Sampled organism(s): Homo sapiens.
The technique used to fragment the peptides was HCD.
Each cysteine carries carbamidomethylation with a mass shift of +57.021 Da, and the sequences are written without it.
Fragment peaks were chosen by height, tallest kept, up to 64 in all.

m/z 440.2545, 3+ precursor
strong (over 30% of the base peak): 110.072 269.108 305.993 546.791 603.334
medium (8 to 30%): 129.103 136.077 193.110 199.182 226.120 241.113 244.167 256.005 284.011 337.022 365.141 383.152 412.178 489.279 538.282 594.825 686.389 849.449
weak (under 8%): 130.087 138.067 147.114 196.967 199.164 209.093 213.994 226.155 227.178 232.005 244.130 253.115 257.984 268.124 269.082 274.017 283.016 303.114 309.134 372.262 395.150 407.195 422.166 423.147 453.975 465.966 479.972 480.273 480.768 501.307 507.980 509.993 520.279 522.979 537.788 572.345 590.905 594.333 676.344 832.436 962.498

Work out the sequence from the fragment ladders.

The 3+ precursor at m/z 440.2545 corresponds to a neutral mass of 1317.742 Da.

Reading the y ions from the C-terminus, with water plus a proton (19.018) as the start:
y1 147.114: +128.096 = K
y2 244.167: +97.053 = P
y3 372.262: +128.095 = K
y4 501.307: +129.045 = E
y5 572.345: +71.038 = A
y6 686.389: +114.044 = N
y7 849.449: +163.060 = Y
Taking the last y ion from MH+ leaves 469.30 = an open gap

Reading, N- to C-terminus: [gap 469.30]YNAEKPK (unresolved stretches are given as masses).

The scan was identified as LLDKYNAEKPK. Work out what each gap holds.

The gap of 469.30 is LLDK, calculated 469.290.
Whole peptide: calculated 1317.729 Da, measured 1317.742.

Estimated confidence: 99%
Fragment annotation: 147.114 (y1) | 244.167 (y2) | 372.262 (y3) | 501.307 (y4) | 572.345 (y5) | 686.389 (y6) | 849.449 (y7) | 489.279 (y8++) | 546.791 (y9++) | 603.334 (y10++) | 227.178 (b2) | 129.103 (y1-H2O) | 130.087 (y1-NH3) | 226.155 (y2-H2O) | 480.273 (y8-H2O++) | 480.768 (y8-NH3++) | 537.788 (y9-H2O++) | 538.282 (y9-NH3++) | 594.333 (y10-H2O++) | 594.825 (y10-NH3++) | 199.182 (a2) | 407.195 (DKY internal) | 520.279 (LDKY internal) | 136.077 (imm Y)